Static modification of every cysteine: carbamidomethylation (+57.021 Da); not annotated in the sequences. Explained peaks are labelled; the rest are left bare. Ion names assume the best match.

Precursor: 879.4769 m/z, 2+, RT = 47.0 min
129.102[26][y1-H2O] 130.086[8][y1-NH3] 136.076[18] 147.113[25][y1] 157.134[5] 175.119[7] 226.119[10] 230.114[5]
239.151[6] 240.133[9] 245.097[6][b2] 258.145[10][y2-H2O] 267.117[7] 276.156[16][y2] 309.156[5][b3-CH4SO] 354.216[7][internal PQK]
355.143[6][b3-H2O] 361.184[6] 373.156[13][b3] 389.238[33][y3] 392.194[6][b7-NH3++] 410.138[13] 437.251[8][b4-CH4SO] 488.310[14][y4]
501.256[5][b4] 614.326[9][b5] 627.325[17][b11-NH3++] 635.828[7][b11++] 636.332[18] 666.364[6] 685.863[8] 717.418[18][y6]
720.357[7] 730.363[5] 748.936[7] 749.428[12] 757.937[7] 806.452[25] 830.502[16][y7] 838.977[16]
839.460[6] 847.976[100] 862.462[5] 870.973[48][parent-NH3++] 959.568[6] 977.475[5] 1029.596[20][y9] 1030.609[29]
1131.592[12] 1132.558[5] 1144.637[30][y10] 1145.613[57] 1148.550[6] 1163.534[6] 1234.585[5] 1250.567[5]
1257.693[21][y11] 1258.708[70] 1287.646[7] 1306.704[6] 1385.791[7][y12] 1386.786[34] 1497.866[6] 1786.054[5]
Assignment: M[Oxidation]PQKLDAQLTQVLEK
Est. probability: 99%
Formula: C76H132N20O25S
Monoisotopic mass: 1756.9393 Da
Bonds covered: 11 of 14
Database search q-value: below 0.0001
Neutral mass: 1756.939 Da
Residues whose order the peaks leave open: M1-P2, A7-Q8, T10-Q11

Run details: In terms of species, the sample is from Sordaria macrospora. Conditions of this sample: strain: R19027 (wild type); genotype: wild type; genome: PRJNA391581; material: mycelium; time: 7 days; medium: BMM liquid medium; method: trypsin digestion, pH 8. Digest: trypsin.